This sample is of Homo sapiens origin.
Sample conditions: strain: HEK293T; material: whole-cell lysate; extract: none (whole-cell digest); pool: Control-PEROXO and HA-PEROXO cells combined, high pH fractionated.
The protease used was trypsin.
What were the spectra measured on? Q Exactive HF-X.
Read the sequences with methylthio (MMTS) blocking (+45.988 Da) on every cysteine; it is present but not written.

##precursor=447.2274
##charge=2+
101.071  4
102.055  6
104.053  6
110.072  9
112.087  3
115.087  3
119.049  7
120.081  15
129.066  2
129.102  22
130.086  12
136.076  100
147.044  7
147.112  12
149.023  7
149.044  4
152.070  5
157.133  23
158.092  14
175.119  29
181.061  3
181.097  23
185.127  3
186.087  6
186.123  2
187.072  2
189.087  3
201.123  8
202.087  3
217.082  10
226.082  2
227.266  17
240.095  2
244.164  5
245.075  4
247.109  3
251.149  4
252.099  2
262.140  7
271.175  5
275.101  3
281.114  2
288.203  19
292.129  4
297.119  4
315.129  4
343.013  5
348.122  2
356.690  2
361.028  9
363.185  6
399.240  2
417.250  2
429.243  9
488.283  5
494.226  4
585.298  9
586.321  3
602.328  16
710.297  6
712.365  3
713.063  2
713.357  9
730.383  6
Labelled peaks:
imm Q: 101.07
imm E: 102.06
imm R-NH3: 112.09
imm Y: 136.08
y1-NH3: 158.09
y1: 175.12
NA internal: 186.09
y2-NH3: 271.18
b2-NH3: 275.10
y2: 288.20
b2: 292.13
NAE-H2O internal: 297.12
NAE internal: 315.13
y6-H2O++: 356.69
y3: 417.25
y4: 488.28
y5-NH3: 585.30
y5: 602.33
y6-NH3: 713.36
y6: 730.38
Assignment: YQNAELR - very high, 99%
Modifications: none | Molecular formula: C38H60N12O13 | Precursor mass error: -0.0 ppm | Bonds covered: 6 of 6 | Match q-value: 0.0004 | Protein's organism: Homo sapiens | Neutral mass: 892.440 Da